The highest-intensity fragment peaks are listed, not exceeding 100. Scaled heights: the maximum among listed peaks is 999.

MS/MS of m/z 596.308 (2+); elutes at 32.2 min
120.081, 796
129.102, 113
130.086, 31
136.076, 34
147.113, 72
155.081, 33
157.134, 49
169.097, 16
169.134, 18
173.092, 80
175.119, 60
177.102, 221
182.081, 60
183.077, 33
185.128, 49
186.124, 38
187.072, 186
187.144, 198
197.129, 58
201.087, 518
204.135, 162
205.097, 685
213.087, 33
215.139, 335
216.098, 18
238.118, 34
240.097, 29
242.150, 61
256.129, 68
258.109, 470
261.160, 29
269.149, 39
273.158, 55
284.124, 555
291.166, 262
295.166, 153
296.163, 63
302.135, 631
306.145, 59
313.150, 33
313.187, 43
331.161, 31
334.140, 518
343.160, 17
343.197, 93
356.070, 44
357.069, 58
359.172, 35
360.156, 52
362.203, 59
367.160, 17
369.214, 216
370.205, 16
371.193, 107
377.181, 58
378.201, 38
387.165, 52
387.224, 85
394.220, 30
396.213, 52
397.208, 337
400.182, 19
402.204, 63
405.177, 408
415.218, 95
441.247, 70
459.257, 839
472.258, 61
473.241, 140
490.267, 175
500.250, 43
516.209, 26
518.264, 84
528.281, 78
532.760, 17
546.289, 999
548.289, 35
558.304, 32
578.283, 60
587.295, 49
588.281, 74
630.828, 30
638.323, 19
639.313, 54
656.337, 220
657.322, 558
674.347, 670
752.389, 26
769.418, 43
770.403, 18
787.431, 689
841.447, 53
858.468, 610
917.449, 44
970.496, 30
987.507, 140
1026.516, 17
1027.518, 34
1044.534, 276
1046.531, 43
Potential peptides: {"FGEALQSPASGK": "99%"}
Modified residues: none; Molecular formula: C52H82N14O18; Calculated mass: 1190.5932 Da; Matched intensity: 72%; Source protein: Outer dynein arm-docking complex subunit 4 (ODAD4, Q96NG3)
Explained peaks: y1 +K 147.113, y2 +G 204.135, y3 +S 291.166, y4 +A 362.203, y5 +P 459.257, y6 +S 546.289, y7 +Q 674.347, y8 +L 787.431, y8++ 394.220, y9 +A 858.468, y10 +E 987.507, y11 +G 1044.534, b2 +FG 205.097, b3 +E 334.140, b4 +A 405.177, b5 +L 518.264, y1-H2O 129.102, y1-NH3 130.086, y2-H2O 186.124, y3-H2O 273.158, y5-H2O 441.247, y6-H2O 528.281, y7-H2O 656.337, y7-NH3 657.322, y8-H2O 769.418, y8-NH3 770.403, y9-NH3 841.447, y11-H2O 1026.516, b4-H2O 387.165, b5-H2O 500.250, a2 177.102, a3 306.145, a4 377.181, a5 490.267, p-H2O++ 587.295, int AL-CO 157.134, int PA 169.097, int EA-CO 173.092, int EA-H2O 183.077, int AL 185.128, int GE 187.072, int EA 201.087, int QS 216.098, int SPA-H2O 238.118, int GEA-H2O 240.097, int LQ 242.150, int SPA 256.129, int GEA 258.109, int QSP 313.150, int ALQ 313.187, int SPAS 343.160, int GEAL 371.193, Imm-F 120.081

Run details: The sample material stems from Homo sapiens. Dissociation method: HCD.